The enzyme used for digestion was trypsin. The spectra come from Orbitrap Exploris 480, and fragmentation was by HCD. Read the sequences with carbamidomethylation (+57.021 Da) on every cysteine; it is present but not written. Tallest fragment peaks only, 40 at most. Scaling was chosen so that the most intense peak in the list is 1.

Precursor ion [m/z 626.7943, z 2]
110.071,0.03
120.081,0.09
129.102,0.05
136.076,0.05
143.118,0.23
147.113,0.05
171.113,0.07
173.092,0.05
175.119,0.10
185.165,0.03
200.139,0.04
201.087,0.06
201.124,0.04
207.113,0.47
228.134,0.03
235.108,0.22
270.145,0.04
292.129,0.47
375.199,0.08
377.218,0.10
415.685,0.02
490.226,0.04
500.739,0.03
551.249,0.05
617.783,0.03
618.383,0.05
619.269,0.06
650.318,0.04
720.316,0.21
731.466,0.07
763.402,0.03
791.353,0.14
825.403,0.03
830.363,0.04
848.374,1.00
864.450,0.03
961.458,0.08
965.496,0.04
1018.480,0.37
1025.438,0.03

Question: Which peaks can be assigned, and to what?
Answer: 175.119: y1 +R, 375.199: y3 +AE, 490.226: y4 +D, 619.269: y5 +E, 720.316: y6 +T, 791.353: y7 +A, 848.374: y8 +G, 961.458: y9 +I, 1018.480: y10 +G, 235.108: b2 +SF, 292.129: b3 +G, 830.363: y8-H2O, 415.685: y8-H2O^2+, 500.739: y10-H2O^2+, 207.113: a2, 617.783: parent-H2O^2+, 143.118: internal GI-CO, 171.113: internal GI, 173.092: internal AT, 201.087: internal AE, 228.134: internal GIG, 120.081: Imm-F

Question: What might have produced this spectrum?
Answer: SFGIGATEDAER
Estimated confidence: 0.99

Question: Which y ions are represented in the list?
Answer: y1, y3, y4, y5, y6, y7, y8, y9 and y10.

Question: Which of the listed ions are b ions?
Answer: b2 and b3.